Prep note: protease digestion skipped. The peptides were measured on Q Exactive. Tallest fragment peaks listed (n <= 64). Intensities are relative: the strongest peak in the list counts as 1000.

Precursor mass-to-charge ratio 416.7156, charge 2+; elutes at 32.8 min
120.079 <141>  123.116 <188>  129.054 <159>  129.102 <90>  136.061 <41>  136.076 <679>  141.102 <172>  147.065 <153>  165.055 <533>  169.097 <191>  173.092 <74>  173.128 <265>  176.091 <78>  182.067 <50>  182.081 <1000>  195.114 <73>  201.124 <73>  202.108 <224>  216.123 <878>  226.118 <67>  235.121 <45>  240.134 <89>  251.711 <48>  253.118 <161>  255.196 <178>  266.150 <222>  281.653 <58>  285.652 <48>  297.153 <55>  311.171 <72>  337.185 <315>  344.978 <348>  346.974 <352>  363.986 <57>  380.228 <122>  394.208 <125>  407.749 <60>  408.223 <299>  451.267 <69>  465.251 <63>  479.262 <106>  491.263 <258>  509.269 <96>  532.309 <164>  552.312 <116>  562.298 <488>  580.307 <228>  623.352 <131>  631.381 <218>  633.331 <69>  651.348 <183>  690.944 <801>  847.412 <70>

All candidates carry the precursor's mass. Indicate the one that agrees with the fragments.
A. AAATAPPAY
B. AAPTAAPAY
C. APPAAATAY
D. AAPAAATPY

C, that is, APPAAATAY.

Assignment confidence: 0.99
Annotated peaks: 136.076 is Imm-Y, 141.102 is a2, 169.097 is b2, 182.081 is y1, 240.134 is int. PAA, 253.118 is y2, 266.150 is b3, 311.171 is int. PAAA, 337.185 is b4, 380.228 is a5, 408.223 is b5, 451.267 is a6, 479.262 is b6, 509.269 is int. PPAAAT, 552.312 is a7, 562.298 is b7-H2O, 580.307 is b7, 623.352 is a8, 633.331 is b8-H2O, 651.348 is b8